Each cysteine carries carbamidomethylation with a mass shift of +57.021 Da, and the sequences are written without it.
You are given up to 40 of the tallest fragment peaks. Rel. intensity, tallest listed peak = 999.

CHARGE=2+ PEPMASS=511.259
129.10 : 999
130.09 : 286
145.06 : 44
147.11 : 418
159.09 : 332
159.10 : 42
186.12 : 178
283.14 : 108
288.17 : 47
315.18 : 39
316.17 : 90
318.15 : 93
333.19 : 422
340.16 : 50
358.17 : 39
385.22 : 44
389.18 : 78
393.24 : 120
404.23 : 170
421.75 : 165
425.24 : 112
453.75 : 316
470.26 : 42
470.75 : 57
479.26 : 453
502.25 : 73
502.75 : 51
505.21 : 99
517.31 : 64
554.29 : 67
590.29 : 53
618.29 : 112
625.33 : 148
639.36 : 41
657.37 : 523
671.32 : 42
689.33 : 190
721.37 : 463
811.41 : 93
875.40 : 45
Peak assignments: 129.10 is y1-H2O+; 130.09 is y1-NH3+; 145.06 is a2+; 147.11 is y1+; 159.09 is Imm-W; 186.12 is int(GK); 283.14 is b3-H2O+; 315.18 is y2-H2O+; 316.17 is y2-NH3+; 318.15 is int(GM(ox)I); 333.19 is y2+; 340.16 is b4-H2O+; 358.17 is b4+; 389.18 is int(GM(ox)IA); 393.24 is y7-CH4SO++; 404.23 is y3+; 421.75 is y8-CH4SO++; 425.24 is y7++; 453.75 is y8++; 479.26 is precursor-CH4SO++; 502.25 is precursor-H2O++; 502.75 is precursor-NH3++; 505.21 is b5+; 517.31 is y4+; 554.29 is b6-CH4SO+; 590.29 is a6+; 618.29 is b6+; 625.33 is b7-CH4SO+; 657.37 is y6-CH4SO+; 671.32 is b7-H2O+; 689.33 is b7+; 721.37 is y6+; 811.41 is b8-CH4SO+; 875.40 is b8+
Interpretation: DGKGM(ox)IAWK [secure, 99%]
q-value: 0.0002 | Source protein: Cytochrome c, class I (Fjoh_2538, A5FGW1) | Organism: Flavobacterium johnsoniae

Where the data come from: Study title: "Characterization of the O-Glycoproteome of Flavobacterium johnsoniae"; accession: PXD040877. Biological source: Flavobacterium johnsoniae UW101. Recorded for this sample: strain: UW101; extract: SDS-PAGE gel bands, trypsin digest. The digest was prepared with trypsin. Data acquired on Orbitrap Fusion Lumos.